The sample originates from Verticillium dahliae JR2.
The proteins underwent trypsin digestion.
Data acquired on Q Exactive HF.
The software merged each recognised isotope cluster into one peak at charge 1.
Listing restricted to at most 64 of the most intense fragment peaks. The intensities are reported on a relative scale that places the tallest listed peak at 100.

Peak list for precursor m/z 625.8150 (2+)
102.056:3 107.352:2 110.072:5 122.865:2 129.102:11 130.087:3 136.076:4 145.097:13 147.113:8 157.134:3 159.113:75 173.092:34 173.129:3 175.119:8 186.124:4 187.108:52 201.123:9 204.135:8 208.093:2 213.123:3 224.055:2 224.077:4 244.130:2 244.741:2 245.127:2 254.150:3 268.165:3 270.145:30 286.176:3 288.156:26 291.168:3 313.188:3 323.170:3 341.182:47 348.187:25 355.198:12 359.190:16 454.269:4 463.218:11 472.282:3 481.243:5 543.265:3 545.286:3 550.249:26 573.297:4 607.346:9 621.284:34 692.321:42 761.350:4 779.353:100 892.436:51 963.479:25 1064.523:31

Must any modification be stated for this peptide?
No, none.

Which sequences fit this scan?
SVTALSAASDGSGK
ID confidence: confident, 99%

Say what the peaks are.
mz,ion
129.102,y1-H2O
130.087,y1-NH3
145.097,int(TA-CO)
147.113,y1
159.113,a2
173.092,int(TA)
173.129,int(VT-CO)
186.124,y2-H2O
187.108,b2
201.123,int(VT)
204.135,y2
268.165,int(TAL-H2O)
270.145,b3-H2O
286.176,int(TAL)
288.156,b3
291.168,y3
341.182,b4-H2O
348.187,y4
359.190,b4
454.269,b5-H2O
463.218,y5
472.282,b5
550.249,y6
573.297,y13-H2O 2+
621.284,y7
692.321,y8
761.350,y9-H2O
779.353,y9
892.436,y10
963.479,y11
1064.523,y12

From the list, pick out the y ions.
y1, y2, y3, y4, y5, y6, y7, y8, y9, y10, y11 and y12.

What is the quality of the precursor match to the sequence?
Computed m/z 625.8148, giving +0.3 ppm error.